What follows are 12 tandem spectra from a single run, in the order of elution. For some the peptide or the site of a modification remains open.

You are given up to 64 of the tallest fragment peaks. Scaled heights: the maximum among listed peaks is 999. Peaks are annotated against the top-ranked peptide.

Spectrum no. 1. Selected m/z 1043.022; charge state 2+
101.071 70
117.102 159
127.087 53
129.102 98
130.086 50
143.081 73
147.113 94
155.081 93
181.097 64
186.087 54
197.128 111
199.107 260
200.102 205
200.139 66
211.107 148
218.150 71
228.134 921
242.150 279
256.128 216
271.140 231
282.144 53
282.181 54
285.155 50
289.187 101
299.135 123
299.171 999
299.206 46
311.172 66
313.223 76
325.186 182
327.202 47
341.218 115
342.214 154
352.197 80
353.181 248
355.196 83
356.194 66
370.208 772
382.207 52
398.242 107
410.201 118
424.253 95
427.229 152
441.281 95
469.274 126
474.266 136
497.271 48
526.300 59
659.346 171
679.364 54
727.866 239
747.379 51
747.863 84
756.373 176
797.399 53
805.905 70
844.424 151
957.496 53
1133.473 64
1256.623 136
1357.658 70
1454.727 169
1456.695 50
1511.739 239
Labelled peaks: [(147.113, "y1 +K"), (218.150, "y2 +A"), (289.187, "y3 +A"), (474.266, "y5 +GQ"), (659.346, "y7 +GQ"), (844.424, "y9 +GQ"), (228.134, "b2 +VQ"), (299.171, "b3 +A"), (370.208, "b4 +A"), (469.274, "b5 +V"), (526.300, "b6 +G"), (129.102, "y1-H2O"), (130.086, "y1-NH3"), (1256.623, "y13-H2O"), (211.107, "b2-NH3"), (282.144, "b3-NH3"), (352.197, "b4-H2O"), (353.181, "b4-NH3"), (200.139, "a2"), (342.214, "a4"), (441.281, "a5"), (127.087, "internal GP-CO"), (143.081, "internal AA"), (155.081, "internal GP"), (186.087, "internal GQ"), (200.102, "internal QA"), (242.150, "internal AAV"), (271.140, "internal QAA"), (325.186, "internal AVGP"), (356.194, "internal LGQG"), (101.071, "imm. Q")]
Possible identities:
1) VQAAVGPM[Carbamidomethyl]TESLGQGQGQAAK (outside chance, 35%)
2) VQAAVGPMTE[Carbamidomethyl]SLGQGQGQAAK (outside chance, 25%)
The doubt is over which residue is modified.

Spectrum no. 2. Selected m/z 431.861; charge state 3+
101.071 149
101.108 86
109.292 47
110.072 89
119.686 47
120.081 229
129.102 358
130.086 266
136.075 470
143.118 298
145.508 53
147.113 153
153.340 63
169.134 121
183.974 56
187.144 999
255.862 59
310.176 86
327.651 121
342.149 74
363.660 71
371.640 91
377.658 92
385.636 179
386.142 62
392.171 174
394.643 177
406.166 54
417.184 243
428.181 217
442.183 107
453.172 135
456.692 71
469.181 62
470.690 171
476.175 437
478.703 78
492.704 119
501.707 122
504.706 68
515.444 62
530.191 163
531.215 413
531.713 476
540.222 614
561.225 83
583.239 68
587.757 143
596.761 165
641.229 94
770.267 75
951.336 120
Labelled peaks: [(147.113, "y1 +K"), (310.176, "y2 +Y"), (469.181, "y7^2"), (504.706, "y8^2 +A"), (540.222, "y9^2 +A"), (596.761, "y10^2 +L"), (129.102, "y1-H2O"), (130.086, "y1-NH3"), (531.215, "y9-H2O^2"), (531.713, "y9-NH3^2"), (587.757, "y10-H2O^2"), (187.144, "a2"), (101.108, "imm. K"), (136.075, "imm. Y")]
Possible identities:
1) TLAAPYAEEYK plus a calcium ion in place of two protons (+37.947 Da), site not determined (probable, 90%)

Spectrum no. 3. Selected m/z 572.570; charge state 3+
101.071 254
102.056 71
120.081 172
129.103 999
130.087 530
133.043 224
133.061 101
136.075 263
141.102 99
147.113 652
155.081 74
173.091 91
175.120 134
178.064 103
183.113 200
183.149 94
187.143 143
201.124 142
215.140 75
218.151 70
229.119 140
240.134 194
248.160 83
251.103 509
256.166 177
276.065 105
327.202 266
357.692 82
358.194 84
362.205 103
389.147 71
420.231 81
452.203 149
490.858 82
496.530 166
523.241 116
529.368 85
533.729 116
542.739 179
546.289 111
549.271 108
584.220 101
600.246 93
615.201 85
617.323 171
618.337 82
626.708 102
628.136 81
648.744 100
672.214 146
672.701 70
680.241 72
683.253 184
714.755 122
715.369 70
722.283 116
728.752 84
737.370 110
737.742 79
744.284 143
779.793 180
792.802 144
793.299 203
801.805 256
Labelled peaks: [(147.113, "y1 +K"), (420.231, "y3 +C[Carbamidomethyl]I"), (549.271, "y4 +E"), (542.739, "y9^2"), (600.246, "y10^2 +D"), (744.284, "y12^2 +C[Carbamidomethyl]Q"), (496.530, "y12^3"), (801.805, "y13^2 +D"), (229.119, "b2 +ID"), (389.147, "b3 +C[Carbamidomethyl]"), (129.103, "y1-H2O"), (130.087, "y1-NH3"), (533.729, "y9-H2O^2"), (792.802, "y13-H2O^2"), (793.299, "y13-NH3^2"), (615.201, "b5-NH3"), (201.124, "a2"), (101.071, "imm. Q"), (102.056, "imm. E"), (133.043, "imm. C(cam)")]
Possible identities:
1) IDC[Carbamidomethyl]QDAPTVEEC[Carbamidomethyl]IK with a calcium ion in place of two protons (+37.947 Da) (unlocalised) (probable, 90%)

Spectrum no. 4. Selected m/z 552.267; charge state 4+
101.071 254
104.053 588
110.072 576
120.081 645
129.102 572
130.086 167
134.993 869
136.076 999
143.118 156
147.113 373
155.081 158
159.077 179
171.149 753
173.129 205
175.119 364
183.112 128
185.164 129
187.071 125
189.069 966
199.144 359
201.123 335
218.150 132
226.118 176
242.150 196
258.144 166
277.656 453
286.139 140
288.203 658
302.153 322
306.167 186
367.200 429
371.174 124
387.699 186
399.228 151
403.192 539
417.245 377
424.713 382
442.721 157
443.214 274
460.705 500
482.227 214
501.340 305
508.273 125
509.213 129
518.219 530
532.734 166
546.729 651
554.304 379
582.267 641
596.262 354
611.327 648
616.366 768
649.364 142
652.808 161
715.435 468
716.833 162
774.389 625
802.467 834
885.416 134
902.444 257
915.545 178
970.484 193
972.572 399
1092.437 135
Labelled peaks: [(175.119, "y1 +R"), (288.203, "y2 +L"), (417.245, "y3 +E"), (554.304, "y4 +H"), (277.656, "y4^2"), (611.327, "y5 +G"), (306.167, "y5^2"), (774.389, "y6 +Y"), (387.699, "y6^2"), (902.444, "y7 +Q"), (508.273, "y8^2 +I"), (199.144, "b2 +VV"), (885.416, "y7-NH3"), (442.721, "y7-H2O^2"), (443.214, "y7-NH3^2"), (171.149, "a2"), (258.144, "internal SGL"), (101.071, "imm. Q"), (110.072, "imm. H"), (136.076, "imm. Y")]
Possible identities:
1) VVVSGLPDDDGVIQYGHELR with a calcium ion in place of two protons (+37.947 Da) (unlocalised) (probable, 90%)
Species: Salmo salar

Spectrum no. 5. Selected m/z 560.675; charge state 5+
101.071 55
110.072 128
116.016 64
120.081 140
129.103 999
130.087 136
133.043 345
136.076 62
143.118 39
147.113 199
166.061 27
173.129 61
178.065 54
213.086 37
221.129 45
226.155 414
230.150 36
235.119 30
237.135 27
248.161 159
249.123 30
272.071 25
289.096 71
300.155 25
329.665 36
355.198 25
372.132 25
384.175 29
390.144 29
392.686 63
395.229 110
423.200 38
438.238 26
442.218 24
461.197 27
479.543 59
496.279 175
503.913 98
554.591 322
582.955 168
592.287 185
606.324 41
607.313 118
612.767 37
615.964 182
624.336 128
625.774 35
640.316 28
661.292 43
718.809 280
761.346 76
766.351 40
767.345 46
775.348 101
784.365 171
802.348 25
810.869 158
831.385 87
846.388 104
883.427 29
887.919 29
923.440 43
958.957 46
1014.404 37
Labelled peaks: [(147.113, "y1 +K"), (248.161, "y2 +T"), (395.229, "y3 +F"), (496.279, "y4 +T"), (624.336, "y5 +Q"), (784.365, "y6 +C[Carbamidomethyl]"), (392.686, "y6^2"), (883.427, "y7 +V"), (442.218, "y7^2"), (226.155, "b2 +PK"), (438.238, "b4 +PD"), (831.385, "b15^2"), (554.591, "b15^3"), (887.919, "b16^2 +I"), (592.287, "b16^3"), (923.440, "b17^2 +A"), (615.964, "b17^3"), (958.957, "b18^2 +A"), (129.103, "y1-H2O"), (130.087, "y1-NH3"), (230.150, "y2-H2O"), (606.324, "y5-H2O"), (607.313, "y5-NH3"), (766.351, "y6-H2O"), (767.345, "y6-NH3"), (384.175, "y6-NH3^2"), (213.086, "internal PD"), (221.129, "internal TF-CO"), (237.135, "internal VH"), (249.123, "internal TF"), (289.096, "internal C[Carbamidomethyl]Q"), (300.155, "internal ADI"), (372.132, "internal C[Carbamidomethyl]QT-H2O"), (390.144, "internal C[Carbamidomethyl]QT"), (423.200, "internal DVHA"), (101.071, "imm. Q"), (110.072, "imm. H"), (120.081, "imm. F"), (133.043, "imm. C(cam)"), (136.076, "imm. Y")]
Possible identities:
1) PKPDGLSEHYDVHADIAAVC[Carbamidomethyl]QTFTK (secure, 99%)
Calculated mass: 2798.3334 Da
Share of listed intensity explained: 75%
Species: Salmo salar
Stretches of unproven order: P1-K2, P3-D4, G5-D15

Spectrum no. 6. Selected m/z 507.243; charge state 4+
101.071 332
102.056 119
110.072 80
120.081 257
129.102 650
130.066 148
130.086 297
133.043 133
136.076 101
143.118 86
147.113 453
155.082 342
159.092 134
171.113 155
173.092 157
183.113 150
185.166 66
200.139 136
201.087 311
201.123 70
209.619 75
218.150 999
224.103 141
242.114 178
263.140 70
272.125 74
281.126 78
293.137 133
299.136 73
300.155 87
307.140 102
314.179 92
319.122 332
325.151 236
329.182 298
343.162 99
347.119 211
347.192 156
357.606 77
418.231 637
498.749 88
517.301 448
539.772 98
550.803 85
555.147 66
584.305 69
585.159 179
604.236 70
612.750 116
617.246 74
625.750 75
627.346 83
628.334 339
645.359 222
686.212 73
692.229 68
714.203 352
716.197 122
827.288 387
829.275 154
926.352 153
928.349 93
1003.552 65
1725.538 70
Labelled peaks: [(147.113, "y1 +K"), (218.150, "y2 +A"), (347.192, "y3 +E"), (418.231, "y4 +A"), (209.619, "y4^2"), (517.301, "y5 +V"), (645.359, "y6 +Q"), (1003.552, "y10"), (550.803, "y11^2 +P"), (347.119, "b2 +C[Carbamidomethyl]W"), (129.102, "y1-H2O"), (130.086, "y1-NH3"), (200.139, "y2-H2O"), (201.123, "y2-NH3"), (329.182, "y3-H2O"), (627.346, "y6-H2O"), (628.334, "y6-NH3"), (314.179, "y6-H2O^2"), (133.043, "a1"), (319.122, "a2"), (143.118, "internal VA-CO"), (155.082, "internal PG"), (171.113, "internal VA"), (173.092, "internal AE-CO"), (201.087, "internal AE"), (224.103, "internal PGS-H2O"), (242.114, "internal PGS"), (272.125, "internal AEA"), (300.155, "internal VAE"), (343.162, "internal PGST"), (584.305, "internal PGSTIQ"), (101.071, "imm. Q"), (102.056, "imm. E"), (159.092, "imm. W")]
Possible identities:
1) C[Carbamidomethyl]WSEELVPGSTIQVAEAK with a sodium ion in place of a proton (+21.982 Da); the site is not settled (probable, 90%)

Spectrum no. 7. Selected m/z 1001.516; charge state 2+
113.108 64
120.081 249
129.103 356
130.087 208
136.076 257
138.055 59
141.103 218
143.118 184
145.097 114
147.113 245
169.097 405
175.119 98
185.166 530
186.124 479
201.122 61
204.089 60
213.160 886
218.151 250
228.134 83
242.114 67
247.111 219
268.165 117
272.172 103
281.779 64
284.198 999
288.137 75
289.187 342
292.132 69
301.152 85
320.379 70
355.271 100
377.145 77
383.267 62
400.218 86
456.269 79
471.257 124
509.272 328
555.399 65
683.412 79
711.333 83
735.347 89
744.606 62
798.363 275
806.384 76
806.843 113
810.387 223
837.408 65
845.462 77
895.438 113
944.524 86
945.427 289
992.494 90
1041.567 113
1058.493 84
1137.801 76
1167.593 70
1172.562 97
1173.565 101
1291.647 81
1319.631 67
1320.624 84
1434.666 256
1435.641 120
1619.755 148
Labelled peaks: [(147.113, "y1 +K"), (218.151, "y2 +A"), (289.187, "y3 +A"), (509.272, "y5 +GY"), (711.333, "y7 +SD"), (798.363, "y8 +S"), (945.427, "y9 +F"), (1172.562, "y11 +NL"), (1319.631, "y12 +F"), (1434.666, "y13 +D"), (1619.755, "y14 +K[Carbamidomethyl]"), (810.387, "y14^2"), (895.438, "y16^2 +AV"), (213.160, "b2 +LV"), (284.198, "b3 +A"), (383.267, "b4 +V"), (683.412, "b6 +K[Carbamidomethyl]D"), (944.524, "b8 +FN"), (129.103, "y1-H2O"), (130.087, "y1-NH3"), (201.122, "y2-NH3"), (185.166, "a2"), (355.271, "a4"), (228.134, "internal NL"), (292.132, "internal GYA"), (301.152, "internal K[Carbamidomethyl]D"), (377.145, "internal DFN"), (400.218, "internal VK[Carbamidomethyl]D"), (471.257, "internal AVK[Carbamidomethyl]D"), (120.081, "imm. F"), (136.076, "imm. Y"), (1173.565, "y11 isotope"), (1320.624, "y12 isotope")]
Possible identities:
1) LVAVK[Carbamidomethyl]DFNLFSSDGYAAK (probable, 90%)
Calculated mass: 2001.0207 Da
Share of listed intensity explained: 67%
Stretches of unproven order: L1-V2, S12-D13, G14-Y15

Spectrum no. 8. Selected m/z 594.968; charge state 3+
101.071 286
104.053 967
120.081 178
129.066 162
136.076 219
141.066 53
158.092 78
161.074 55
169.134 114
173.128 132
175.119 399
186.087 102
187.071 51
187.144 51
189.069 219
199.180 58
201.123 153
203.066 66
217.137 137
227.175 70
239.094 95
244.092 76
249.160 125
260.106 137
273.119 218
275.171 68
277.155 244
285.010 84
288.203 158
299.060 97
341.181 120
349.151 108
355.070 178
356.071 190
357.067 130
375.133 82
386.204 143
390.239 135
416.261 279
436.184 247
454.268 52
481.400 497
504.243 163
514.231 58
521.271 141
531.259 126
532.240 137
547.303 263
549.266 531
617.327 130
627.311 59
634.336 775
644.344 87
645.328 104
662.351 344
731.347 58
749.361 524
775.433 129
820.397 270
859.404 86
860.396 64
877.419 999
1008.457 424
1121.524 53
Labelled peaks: [(175.119, "y1 +R"), (288.203, "y2 +I"), (416.261, "y3 +Q"), (547.303, "y4 +M"), (634.336, "y5 +S"), (749.361, "y6 +D"), (820.397, "y7 +A"), (877.419, "y8 +G"), (1008.457, "y9 +M"), (201.123, "b2 +IS"), (386.204, "b4 +GQ"), (549.266, "b5 +Y"), (662.351, "b6 +L"), (775.433, "b7 +I"), (158.092, "y1-NH3"), (731.347, "y6-H2O"), (859.404, "y8-H2O"), (860.396, "y8-NH3"), (531.259, "b5-H2O"), (532.240, "b5-NH3"), (644.344, "b6-H2O"), (645.328, "b6-NH3"), (173.128, "a2"), (521.271, "a5"), (129.066, "internal GA"), (161.074, "internal MG-CO"), (186.087, "internal GQ"), (187.071, "internal AD"), (189.069, "internal MG"), (199.180, "internal LI-CO"), (203.066, "internal DS"), (227.175, "internal LI"), (244.092, "internal GAD"), (249.160, "internal YL-CO"), (260.106, "internal MQ"), (273.119, "internal SGQ"), (277.155, "internal YL"), (349.151, "internal GQY"), (375.133, "internal MGAD"), (390.239, "internal YLI"), (436.184, "internal SGQY"), (101.071, "imm. Q"), (104.053, "imm. M"), (136.076, "imm. Y")]
Possible identities:
1) ISGQYLIMGADSMQIR (favoured, 75%)

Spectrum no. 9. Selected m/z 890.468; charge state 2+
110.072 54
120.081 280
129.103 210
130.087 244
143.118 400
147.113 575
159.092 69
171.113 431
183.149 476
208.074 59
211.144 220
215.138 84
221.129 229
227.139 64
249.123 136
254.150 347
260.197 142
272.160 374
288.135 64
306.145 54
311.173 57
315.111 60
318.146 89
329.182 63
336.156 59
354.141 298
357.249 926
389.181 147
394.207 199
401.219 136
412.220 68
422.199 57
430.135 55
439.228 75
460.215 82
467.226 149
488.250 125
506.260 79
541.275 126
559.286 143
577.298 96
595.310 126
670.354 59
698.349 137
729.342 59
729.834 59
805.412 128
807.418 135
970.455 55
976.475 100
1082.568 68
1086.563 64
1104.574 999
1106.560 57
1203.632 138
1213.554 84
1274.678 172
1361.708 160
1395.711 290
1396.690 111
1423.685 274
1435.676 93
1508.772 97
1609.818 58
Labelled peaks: [(147.113, "y1 +K"), (260.197, "y2 +I"), (357.249, "y3 +P"), (1104.574, "y10"), (1203.632, "y11 +V"), (1274.678, "y12 +A"), (1361.708, "y13 +S"), (1508.772, "y14 +F"), (1609.818, "y15 +T"), (805.412, "y15^2"), (171.113, "b2 +AV"), (272.160, "b3 +T"), (506.260, "b5 +FS"), (577.298, "b6 +A"), (1213.554, "b12"), (1423.685, "b14 +PI"), (129.103, "y1-H2O"), (130.087, "y1-NH3"), (1086.563, "y10-H2O"), (254.150, "b3-H2O"), (401.219, "b4-H2O"), (488.250, "b5-H2O"), (559.286, "b6-H2O"), (143.118, "a2"), (183.149, "internal PI-CO"), (211.144, "internal PI"), (221.129, "internal TF-CO"), (249.123, "internal TF"), (288.135, "internal FSA-H2O"), (306.145, "internal FSA"), (318.146, "internal TFS-H2O"), (336.156, "internal TFS"), (120.081, "imm. F")]
Possible identities:
1) AVTFSAVPMETGPIPIK, carrying a sodium ion in place of a proton (+21.982 Da) at an undetermined site (probable, 90%)
Species: Salmo salar

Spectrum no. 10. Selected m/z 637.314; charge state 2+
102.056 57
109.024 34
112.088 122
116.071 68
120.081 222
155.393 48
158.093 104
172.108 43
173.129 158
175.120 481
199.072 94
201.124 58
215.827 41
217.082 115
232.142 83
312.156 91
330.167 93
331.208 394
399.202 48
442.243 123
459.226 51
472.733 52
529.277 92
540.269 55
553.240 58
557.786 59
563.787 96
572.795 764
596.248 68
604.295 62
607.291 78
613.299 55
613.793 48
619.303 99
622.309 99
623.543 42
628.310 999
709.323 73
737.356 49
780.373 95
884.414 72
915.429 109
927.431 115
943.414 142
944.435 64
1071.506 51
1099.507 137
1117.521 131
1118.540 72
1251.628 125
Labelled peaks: [(175.120, "y1 +R"), (232.142, "y2 +G"), (331.208, "y3 +V"), (399.202, "y7^2"), (472.733, "y8^2 +F"), (529.277, "y9^2 +L"), (572.795, "y10^2 +S"), (217.082, "b2 +ES"), (330.167, "b3 +L"), (943.414, "b8"), (1099.507, "b10 +VG"), (158.093, "y1-NH3"), (596.248, "y5-NH3"), (709.323, "y6-NH3"), (780.373, "y7-NH3"), (927.431, "y8-NH3"), (563.787, "y10-H2O^2"), (199.072, "b2-H2O"), (312.156, "b3-H2O"), (459.226, "b4-H2O"), (102.056, "a1"), (915.429, "a8"), (628.310, "parent-H2O^2"), (173.129, "internal SL-CO"), (201.124, "internal SL"), (112.088, "imm. R-NH3"), (120.081, "imm. F")]
Possible identities:
1) ESLFAIMEVGR, carrying a sodium ion in place of a proton (+21.982 Da) at an undetermined site (probable, 90%)
Species: Salmo salar

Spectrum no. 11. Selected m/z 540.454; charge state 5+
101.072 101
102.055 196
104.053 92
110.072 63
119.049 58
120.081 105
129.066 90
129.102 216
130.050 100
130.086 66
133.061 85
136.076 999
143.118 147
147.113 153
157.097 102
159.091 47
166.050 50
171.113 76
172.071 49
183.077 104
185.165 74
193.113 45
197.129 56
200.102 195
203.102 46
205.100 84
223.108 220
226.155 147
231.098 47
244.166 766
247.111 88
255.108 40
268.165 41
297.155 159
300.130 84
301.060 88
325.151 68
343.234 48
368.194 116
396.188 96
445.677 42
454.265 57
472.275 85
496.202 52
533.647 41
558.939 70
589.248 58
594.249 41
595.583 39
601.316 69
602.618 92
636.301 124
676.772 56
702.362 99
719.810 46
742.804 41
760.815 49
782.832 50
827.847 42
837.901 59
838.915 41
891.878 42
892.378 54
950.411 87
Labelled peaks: [(147.113, "y1 +K"), (244.166, "y2 +P"), (343.234, "y3 +V"), (472.275, "y4 +E"), (601.316, "y5 +E"), (702.362, "y6 +T"), (837.901, "y15^2"), (558.939, "y15^3"), (602.618, "y16^3 +M"), (636.301, "y17^3 +T"), (129.066, "b2 +AG"), (300.130, "b4 +NG"), (891.878, "b17^2"), (129.102, "y1-H2O"), (130.086, "y1-NH3"), (226.155, "y2-H2O"), (454.265, "y4-H2O"), (396.188, "b5-NH3"), (101.072, "a2"), (143.118, "internal GL-CO"), (171.113, "internal GL"), (172.071, "internal GN"), (197.129, "internal VP"), (203.102, "internal TT"), (231.098, "internal TE"), (102.055, "imm. E"), (104.053, "imm. M"), (110.072, "imm. H"), (136.076, "imm. Y"), (892.378, "b17^2 isotope")]
Possible identities:
1) AGNGLESYTMAVNHLADLTTEEVPK plus a potassium ion in place of a proton (+37.956 Da), site not determined (probable, 90%)
Species: Salmo salar

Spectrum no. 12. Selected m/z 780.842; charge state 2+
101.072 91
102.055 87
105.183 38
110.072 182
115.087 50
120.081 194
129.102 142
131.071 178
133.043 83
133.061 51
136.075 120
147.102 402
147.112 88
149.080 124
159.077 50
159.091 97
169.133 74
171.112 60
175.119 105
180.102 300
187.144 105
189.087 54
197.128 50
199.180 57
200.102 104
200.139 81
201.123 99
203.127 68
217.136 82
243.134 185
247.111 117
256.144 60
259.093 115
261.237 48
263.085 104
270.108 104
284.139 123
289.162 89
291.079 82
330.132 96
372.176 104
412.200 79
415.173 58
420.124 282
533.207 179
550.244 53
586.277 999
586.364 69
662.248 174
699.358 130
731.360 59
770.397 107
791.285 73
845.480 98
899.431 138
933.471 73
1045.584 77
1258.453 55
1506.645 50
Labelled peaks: [(175.119, "y1 +R"), (586.277, "y5"), (699.358, "y6 +L"), (770.397, "y7 +A"), (899.431, "y8 +E"), (291.079, "b2 +C[Pyro-carbamidomethyl]F"), (420.124, "b3 +E"), (533.207, "b4 +L"), (662.248, "b5 +E"), (791.285, "b6 +E"), (263.085, "a2"), (330.132, "internal EEA"), (372.176, "internal ELE"), (102.055, "imm. E"), (120.081, "imm. F"), (133.043, "imm. C(cam)")]
Possible identities:
1) C[Pyro-carbamidomethyl]FELEEALPPGC[Carbamidomethyl]R (favoured, 75%)

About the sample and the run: The sample was sourced from Salmo salar. Conditions of this sample: material: blood serum. Peptides were generated by digestion with trypsin. Spectra were recorded on Q Exactive using HCD fragmentation.